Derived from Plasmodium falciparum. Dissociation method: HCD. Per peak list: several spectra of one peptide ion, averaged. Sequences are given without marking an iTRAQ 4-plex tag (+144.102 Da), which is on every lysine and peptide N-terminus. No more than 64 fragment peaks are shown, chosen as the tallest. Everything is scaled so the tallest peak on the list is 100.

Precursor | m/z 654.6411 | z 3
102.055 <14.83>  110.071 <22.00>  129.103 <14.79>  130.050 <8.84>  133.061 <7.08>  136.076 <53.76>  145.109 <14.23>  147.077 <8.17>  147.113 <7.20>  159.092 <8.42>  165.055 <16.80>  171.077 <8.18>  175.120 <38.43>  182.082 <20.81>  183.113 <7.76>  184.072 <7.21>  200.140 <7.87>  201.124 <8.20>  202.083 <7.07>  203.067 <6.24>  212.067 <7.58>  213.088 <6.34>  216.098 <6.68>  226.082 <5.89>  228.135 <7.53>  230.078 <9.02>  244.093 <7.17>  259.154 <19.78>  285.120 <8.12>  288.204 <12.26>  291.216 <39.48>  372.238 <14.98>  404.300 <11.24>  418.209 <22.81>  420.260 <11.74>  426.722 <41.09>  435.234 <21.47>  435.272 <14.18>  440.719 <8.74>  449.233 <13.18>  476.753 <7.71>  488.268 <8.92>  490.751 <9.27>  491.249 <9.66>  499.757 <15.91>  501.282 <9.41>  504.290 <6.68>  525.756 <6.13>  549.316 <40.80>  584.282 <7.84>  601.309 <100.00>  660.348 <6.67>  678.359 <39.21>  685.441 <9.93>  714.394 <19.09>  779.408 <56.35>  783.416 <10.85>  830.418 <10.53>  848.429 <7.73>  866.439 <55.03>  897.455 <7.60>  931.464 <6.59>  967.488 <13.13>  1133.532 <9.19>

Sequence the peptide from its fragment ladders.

A precursor at m/z 654.6411 with charge 3+ means a neutral mass of 1960.901 Da.

y series, reading in from the C-terminus, initial value water plus a proton (19.018):
y1 175.120: +156.102 = R
y2 288.204: +113.084 = L/I
y3 435.272: +147.068 = F
y4 549.316: +114.044 = N
y5 678.359: +129.043 = E
y6 779.408: +101.049 = T
y7 866.439: +87.031 = S
y8 967.488: +101.049 = T
Interval from the last y ion to the full peptide (MH+): 994.42 = an open gap

Beginning at a proton (1.007), read the b ions from the N-terminus:
b1 259.154: +258.147 = N with the terminal +144.10
b2 372.238: +113.084 = L/I
b4 601.309: +229.071 = a gap (could be D + N, in either order)
b5 714.394: +113.085 = L/I

Across the two ladders, b 714.394 to the complement of y 967.488: 281.03 = an open gap

Putting the steps together: NL[229.071]L[281.03]TSTENFLR. This is not a full sequence. Leu and Ile weigh the same, so both are written L.

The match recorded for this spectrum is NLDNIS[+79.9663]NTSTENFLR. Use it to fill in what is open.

229.071 Da is DN, whose residues add up to 229.070.
281.03 Da is S[+79.9663]N, whose residues add up to 281.041.
The peptide's calculated mass is 1960.901 Da.

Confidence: 99%
Fragment annotation:
mz,ion
175.12,y1
288.20,y2
435.27,y3
549.32,y4
678.36,y5
779.41,y6
866.44,y7
967.49,y8
259.15,b1
372.24,b2
601.31,b4
714.39,b5
660.35,y5-H2O
848.43,y7-H2O
584.28,b4-NH3
783.42,b6-H3PO4
897.46,b7-H3PO4
200.14,internal NI-CO
202.08,internal DN-CO
216.10,internal NT
226.08,internal EN-H2O
228.14,internal NI
230.08,internal DN
244.09,internal EN
102.06,imm(E)
145.11,cleaved tag